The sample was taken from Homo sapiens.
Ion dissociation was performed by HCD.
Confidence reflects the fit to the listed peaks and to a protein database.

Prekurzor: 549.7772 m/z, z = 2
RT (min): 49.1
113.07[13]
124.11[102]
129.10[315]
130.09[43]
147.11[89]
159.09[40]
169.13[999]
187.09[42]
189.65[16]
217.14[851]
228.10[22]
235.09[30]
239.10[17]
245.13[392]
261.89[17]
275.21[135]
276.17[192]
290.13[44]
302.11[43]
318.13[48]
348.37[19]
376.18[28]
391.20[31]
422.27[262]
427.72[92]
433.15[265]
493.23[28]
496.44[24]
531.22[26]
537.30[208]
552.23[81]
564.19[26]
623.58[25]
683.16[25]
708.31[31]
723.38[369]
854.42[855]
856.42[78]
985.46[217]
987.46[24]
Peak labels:
- 129.10: y_1-H2O+
- 130.09: y_1-NH3+
- 147.11: y_1+
- 159.09: imm. W
- 217.14: a_2+
- 245.13: b_2+
- 275.21: y_2+
- 276.17: int FK
- 290.13: int MW-CO
- 302.11: int WD
- 318.13: int MW
- 376.18: b_3+
- 391.20: int DFK
- 422.27: y_3+
- 427.72: y_6++
- 433.15: int MWD
- 493.23: y_7++
- 537.30: y_4+
- 564.19: int MMWD
- 723.38: y_5+
- 854.42: y_6+
- 985.46: y_7+
Best candidate: LMMWDFKK
How sure: 99%
Modified residues: none | Molecular formula: C52H79N11O11S2 | Explained intensity: 74% | Cleavages seen: 7 of 7 | From protein: Protein associated with UVRAG as autophagy enhancer (RUBCNL, Q9H714) | Neutral mass: 1097.540 Da | Order taken from the database: none